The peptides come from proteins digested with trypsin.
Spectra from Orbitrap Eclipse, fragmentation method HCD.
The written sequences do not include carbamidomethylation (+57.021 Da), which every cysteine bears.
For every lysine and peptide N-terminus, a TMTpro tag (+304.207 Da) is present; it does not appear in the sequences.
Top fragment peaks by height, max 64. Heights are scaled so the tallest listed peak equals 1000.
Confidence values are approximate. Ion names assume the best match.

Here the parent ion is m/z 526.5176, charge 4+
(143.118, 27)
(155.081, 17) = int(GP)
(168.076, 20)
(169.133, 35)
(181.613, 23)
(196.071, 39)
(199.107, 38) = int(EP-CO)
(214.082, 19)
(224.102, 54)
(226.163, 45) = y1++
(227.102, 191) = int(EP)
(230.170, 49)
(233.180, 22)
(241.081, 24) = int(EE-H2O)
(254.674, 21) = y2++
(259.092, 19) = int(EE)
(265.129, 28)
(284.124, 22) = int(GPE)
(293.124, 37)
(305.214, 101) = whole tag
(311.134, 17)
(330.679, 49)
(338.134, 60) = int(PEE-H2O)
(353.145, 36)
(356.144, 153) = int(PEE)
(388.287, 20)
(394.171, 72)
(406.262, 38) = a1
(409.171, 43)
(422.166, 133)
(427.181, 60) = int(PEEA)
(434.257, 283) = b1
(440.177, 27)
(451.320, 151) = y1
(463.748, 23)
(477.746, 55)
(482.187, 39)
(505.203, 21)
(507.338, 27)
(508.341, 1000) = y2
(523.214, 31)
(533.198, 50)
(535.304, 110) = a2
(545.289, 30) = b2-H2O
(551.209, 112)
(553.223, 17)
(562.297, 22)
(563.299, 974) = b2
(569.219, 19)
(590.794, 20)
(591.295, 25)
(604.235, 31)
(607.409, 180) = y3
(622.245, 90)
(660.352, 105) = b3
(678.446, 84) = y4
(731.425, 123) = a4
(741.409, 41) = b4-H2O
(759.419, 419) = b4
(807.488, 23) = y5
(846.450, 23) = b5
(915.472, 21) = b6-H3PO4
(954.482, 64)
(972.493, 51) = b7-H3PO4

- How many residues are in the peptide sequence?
  14 amino acid residues.

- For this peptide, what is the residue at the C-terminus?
  Lysine (K)

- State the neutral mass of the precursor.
  Subtract 1.00728 from the m/z and multiply the result by 4: 2102.041 Da.

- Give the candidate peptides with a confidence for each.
  EEPVSS(+79.97)GPEEAVGK (very likely, 95%)

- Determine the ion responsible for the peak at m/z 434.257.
  m/z 434.257, ion b1, the first residue (E), charge 1+.

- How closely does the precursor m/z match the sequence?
  The calculated m/z is 526.5180, so the error is -0.8 ppm.